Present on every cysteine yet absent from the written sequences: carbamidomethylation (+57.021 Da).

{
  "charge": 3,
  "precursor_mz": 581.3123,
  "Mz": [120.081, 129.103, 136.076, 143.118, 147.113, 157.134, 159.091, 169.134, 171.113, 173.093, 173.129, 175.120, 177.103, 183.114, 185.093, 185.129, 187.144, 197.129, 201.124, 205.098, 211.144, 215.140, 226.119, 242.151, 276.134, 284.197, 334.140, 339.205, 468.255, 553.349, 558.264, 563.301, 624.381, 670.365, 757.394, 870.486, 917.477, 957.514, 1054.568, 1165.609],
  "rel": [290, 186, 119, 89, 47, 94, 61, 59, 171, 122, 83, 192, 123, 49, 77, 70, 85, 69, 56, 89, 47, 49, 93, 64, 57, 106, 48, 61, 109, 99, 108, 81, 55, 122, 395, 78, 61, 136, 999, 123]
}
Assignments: 120.081 [immonium F] | 143.118 [a2+] | 157.134 [internal-LA-CO] | 171.113 [b2+] | 173.129 [internal-SI-CO] | 175.120 [y1+] | 177.103 [internal-GF-CO] | 183.114 [internal-SI-H2O] | 185.093 [internal-PS] | 185.129 [internal-LA] | 187.144 [internal-LT-CO] | 197.129 [internal-LT-H2O] | 201.124 [internal-SI] | 205.098 [internal-GF] | 215.140 [internal-LT] | 242.151 [internal-GLA] | 276.134 [internal-AGF] | 284.197 [b3+] | 334.140 [internal-GFE] | 670.365 [y6+] | 757.394 [y7+] | 870.486 [y8+] | 957.514 [y9+] | 1054.568 [y10+] | 1165.609 [y11-H2O+]
Sequence: LGLAGFEPSISSGHLTR, probability 0.99
Elemental formula: C77H124N22O24; Error: -0.5 ppm; Bond coverage: 8 of 16; Order taken from the database: L1-G2, A4-E7, S12-T16

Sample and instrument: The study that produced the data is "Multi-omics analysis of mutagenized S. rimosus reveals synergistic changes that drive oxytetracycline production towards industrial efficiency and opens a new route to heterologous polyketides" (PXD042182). Derived from Streptomyces rimosus subsp. rimosus. Sample conditions: material: cells. The digestion used trypsin. The spectra were recorded on Q Exactive HF. Multiply charged fragments may be listed at their singly charged m/z, since the data were charge-deconvoluted.